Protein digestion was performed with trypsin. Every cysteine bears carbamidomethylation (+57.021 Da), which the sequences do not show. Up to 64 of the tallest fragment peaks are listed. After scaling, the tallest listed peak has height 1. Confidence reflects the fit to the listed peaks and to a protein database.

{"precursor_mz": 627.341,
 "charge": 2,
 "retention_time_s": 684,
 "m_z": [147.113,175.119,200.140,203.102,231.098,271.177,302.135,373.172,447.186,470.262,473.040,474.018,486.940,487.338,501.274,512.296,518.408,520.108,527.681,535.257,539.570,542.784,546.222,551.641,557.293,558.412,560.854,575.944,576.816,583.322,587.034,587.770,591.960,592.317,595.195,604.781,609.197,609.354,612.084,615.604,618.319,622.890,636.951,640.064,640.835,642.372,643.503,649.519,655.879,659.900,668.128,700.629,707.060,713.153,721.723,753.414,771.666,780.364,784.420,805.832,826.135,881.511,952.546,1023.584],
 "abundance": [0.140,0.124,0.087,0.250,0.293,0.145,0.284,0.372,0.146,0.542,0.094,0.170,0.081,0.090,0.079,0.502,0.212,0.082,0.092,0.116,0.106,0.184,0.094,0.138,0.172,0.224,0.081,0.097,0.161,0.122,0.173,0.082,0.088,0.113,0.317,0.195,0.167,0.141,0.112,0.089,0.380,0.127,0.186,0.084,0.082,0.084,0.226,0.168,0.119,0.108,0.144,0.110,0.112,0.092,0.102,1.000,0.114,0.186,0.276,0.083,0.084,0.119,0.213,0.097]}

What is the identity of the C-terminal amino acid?
K (lysine).

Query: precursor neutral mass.
The m/z less the proton mass (1.00728), all multiplied by 2, is 1252.667 Da.

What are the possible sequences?
TEAAKPVSPPEK
Confidence: 0.99

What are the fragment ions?
147.113 (y1), 470.262 (y4), 557.293 (y5), 753.414 (y7), 881.511 (y8), 952.546 (y9), 1023.584 (y10), 512.296 (y10^2), 576.816 (y11^2), 231.098 (b2), 302.135 (b3), 373.172 (b4), 784.420 (b8), 203.102 (a2), 200.140 (int(AK)), 271.177 (int(AAK))

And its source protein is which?
dihydrolipoyllysine-residue succinyltransferase (TGME49_219550, A0A125YJF1), residues 194 to 205.

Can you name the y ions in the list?
y1, y4, y5, y7, y8, y9, y10 and y11.

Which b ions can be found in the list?
b2, b3, b4 and b8.

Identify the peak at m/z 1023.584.
m/z 1023.584 is labelled y10, which refers to the last 10 residues (AAKPVSPPEK), charge 1+.